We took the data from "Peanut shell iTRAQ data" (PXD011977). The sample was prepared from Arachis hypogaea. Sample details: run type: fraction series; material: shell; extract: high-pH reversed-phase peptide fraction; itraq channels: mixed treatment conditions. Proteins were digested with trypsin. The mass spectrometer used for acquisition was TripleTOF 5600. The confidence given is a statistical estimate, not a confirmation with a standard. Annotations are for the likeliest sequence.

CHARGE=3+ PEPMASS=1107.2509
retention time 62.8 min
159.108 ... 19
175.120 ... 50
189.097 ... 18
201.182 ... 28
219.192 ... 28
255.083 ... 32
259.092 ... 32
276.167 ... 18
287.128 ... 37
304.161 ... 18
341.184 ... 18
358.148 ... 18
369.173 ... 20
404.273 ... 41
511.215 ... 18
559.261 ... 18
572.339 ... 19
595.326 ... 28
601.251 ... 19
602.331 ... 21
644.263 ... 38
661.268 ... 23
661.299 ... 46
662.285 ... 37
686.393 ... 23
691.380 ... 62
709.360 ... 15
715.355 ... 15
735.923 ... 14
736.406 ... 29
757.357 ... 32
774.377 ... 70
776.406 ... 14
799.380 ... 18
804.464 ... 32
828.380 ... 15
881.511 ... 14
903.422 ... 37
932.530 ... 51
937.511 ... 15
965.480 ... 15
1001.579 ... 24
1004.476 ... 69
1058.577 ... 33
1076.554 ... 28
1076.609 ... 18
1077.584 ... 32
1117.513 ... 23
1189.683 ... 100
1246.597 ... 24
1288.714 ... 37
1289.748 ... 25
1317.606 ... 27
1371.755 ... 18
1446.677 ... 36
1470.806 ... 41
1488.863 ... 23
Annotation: 175.12: y(1), 304.16: y(2), 661.30: y(5), 774.38: y(6), 903.42: y(7), 1004.48: y(8), 1246.60: y(10), 1446.68: y(12), 404.27: b(1), 691.38: b(4), 804.46: b(5), 932.53: b(6), 1076.61: b(8), 1189.68: b(9), 1488.86: b(12), 644.26: y(5)-17, 757.36: y(6)-17, 1058.58: b(8)-18, 1371.76: b(11)-18, 259.09: int. EE
Sequence: [iTRAQ8plex]-VASELQSGIVTVSAQVEAELTELPMEER
Conf.: high
Molecular formula: C135[13C]7H239N36[15N]O51S
Calculated monoisotopic mass: 3318.7172 Da
Matched intensity: 50%
Order not shown by the fragments: A2-E4, S7-G8, V10-V12, S13-V16, E17-A18, E19-L20, P24-E26